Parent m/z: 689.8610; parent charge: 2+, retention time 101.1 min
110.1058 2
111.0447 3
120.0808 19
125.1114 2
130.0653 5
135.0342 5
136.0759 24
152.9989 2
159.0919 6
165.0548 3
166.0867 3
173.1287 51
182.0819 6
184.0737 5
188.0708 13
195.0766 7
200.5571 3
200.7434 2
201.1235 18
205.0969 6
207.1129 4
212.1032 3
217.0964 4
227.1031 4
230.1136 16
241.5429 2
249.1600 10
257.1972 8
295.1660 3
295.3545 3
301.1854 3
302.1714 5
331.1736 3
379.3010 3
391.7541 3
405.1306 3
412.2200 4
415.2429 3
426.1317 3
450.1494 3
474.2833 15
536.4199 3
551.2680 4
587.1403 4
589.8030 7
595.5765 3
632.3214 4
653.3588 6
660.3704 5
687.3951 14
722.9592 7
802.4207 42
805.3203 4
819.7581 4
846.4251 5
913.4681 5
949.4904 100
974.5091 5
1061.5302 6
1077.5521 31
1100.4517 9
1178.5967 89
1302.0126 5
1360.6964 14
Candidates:
* TVTQFDNVRLW (confident, 99%)
PTMs: none; Theoretical neutral mass: 1377.7041 Da; Precursor mass error: +2.4 ppm; Matched intensity: 65%; Source protein: SWI/SNF complex subunit SMARCC2 (SMARCC2, Q8TAQ2); Residues: 20-30; Protein's organism: Homo sapiens; Neutral mass: 1377.707 Da
Annotated peaks:
110.1058 2 ?
111.0447 3 ?
120.0808 19 imm F
125.1114 2 ?
130.0653 5 ?
135.0342 5 ?
136.0759 24 ?
152.9989 2 ?
159.0919 6 imm W
165.0548 3 ?
166.0867 3 ?
173.1287 51 a2
182.0819 6 ?
184.0737 5 ?
188.0708 13 ?
195.0766 7 ?
200.5571 3 ?
200.7434 2 ?
201.1235 18 b2
205.0969 6 y1
207.1129 4 ?
212.1032 3 TQ-H2O internal
217.0964 4 ?
227.1031 4 ?
230.1136 16 TQ internal
241.5429 2 ?
249.1600 10 ?
257.1972 8 ?
295.1660 3 ?
295.3545 3 ?
301.1854 3 ?
302.1714 5 b3
331.1736 3 ?
379.3010 3 ?
391.7541 3 ?
405.1306 3 ?
412.2200 4 b4-H2O
415.2429 3 ?
426.1317 3 ?
450.1494 3 ?
474.2833 15 y3
536.4199 3 ?
551.2680 4 ?
587.1403 4 ?
589.8030 7 y9++
595.5765 3 ?
632.3214 4 ?
653.3588 6 ?
660.3704 5 ?
687.3951 14 y5
722.9592 7 ?
802.4207 42 y6
805.3203 4 ?
819.7581 4 ?
846.4251 5 ?
913.4681 5 ?
949.4904 100 y7
974.5091 5 ?
1061.5302 6 b9
1077.5521 31 y8
1100.4517 9 ?
1178.5967 89 y9
1302.0126 5 ?
1360.6964 14 ?

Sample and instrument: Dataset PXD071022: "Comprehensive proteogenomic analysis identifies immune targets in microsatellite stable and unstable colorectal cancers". The sample was taken from Homo sapiens. The sample: material: primary tumor tissue (colon); clinical group: colorectal adenocarcinoma; extract: HLA class I peptides (W6/32 immunoprecipitation). Was there a digestion step? No, the peptides were measured without protease treatment. Tandem mass spectra were obtained on Orbitrap Ascend.